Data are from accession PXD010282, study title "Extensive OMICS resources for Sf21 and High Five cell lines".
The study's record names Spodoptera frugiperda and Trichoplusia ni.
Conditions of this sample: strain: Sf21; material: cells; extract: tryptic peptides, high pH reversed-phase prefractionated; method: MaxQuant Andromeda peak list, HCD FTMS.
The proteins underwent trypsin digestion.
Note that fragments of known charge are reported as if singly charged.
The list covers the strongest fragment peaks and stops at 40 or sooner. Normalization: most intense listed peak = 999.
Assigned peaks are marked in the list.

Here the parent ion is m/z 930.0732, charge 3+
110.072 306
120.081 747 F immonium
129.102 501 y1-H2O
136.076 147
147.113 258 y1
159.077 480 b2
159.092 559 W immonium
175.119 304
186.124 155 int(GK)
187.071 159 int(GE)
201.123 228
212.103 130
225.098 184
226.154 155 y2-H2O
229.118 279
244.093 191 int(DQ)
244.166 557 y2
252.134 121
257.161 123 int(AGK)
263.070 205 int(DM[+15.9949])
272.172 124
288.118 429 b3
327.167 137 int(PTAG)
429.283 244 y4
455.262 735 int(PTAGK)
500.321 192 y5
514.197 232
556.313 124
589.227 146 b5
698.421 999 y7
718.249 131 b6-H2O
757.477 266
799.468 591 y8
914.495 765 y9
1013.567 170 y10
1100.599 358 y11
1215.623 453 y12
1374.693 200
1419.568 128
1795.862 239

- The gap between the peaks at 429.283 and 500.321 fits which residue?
  The residue mass of alanine (A) is 71.037, which matches the gap of 71.038.

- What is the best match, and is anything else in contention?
  TGEWDM[+15.9949]FADQDNFDSVDTPTAGKPK
Assignment confidence: very strong
Runners-up: n/a